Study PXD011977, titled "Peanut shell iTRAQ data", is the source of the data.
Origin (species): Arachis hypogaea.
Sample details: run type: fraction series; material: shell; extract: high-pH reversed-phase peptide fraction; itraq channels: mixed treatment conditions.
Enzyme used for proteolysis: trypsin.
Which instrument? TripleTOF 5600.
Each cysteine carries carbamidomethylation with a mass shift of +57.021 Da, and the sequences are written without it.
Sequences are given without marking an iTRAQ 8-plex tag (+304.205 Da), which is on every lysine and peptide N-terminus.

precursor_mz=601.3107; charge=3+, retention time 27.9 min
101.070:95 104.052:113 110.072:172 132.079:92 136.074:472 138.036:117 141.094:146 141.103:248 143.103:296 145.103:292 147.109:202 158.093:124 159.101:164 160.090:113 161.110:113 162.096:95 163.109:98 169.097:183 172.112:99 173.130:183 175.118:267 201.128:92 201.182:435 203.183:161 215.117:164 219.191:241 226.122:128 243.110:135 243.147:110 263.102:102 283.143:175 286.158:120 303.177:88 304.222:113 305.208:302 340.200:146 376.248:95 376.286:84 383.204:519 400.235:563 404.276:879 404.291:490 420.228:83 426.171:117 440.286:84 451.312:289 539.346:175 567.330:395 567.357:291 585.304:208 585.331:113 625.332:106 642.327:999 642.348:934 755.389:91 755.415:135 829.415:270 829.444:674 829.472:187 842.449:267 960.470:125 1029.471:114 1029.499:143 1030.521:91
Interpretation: VYFDMSIGGQPAGR (0.99)
Mods: only the fixed ones; Calculated monoisotopic mass: 1800.9136 Da; Precursor mass error: -1.8 ppm; Cleavages seen: 9 of 13; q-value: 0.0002
Matched peaks: y1 at 175.118; y3 at 303.177; y4 at 400.235; y6 at 585.304; y7 at 642.327; y8 at 755.415; y9 at 842.449; b1 at 404.276; b4 at 829.444; b5 at 960.470; y1-NH3 at 158.093; y2-NH3 at 215.117; y4-NH3 at 383.204; b6-H2O at 1029.499; a1 at 376.286; a2 at 539.346; internal PA-CO at 141.103; internal PA at 169.097; internal GGQ at 243.110; internal FD at 263.102; imm Q at 101.070; imm M at 104.052; imm Y at 136.074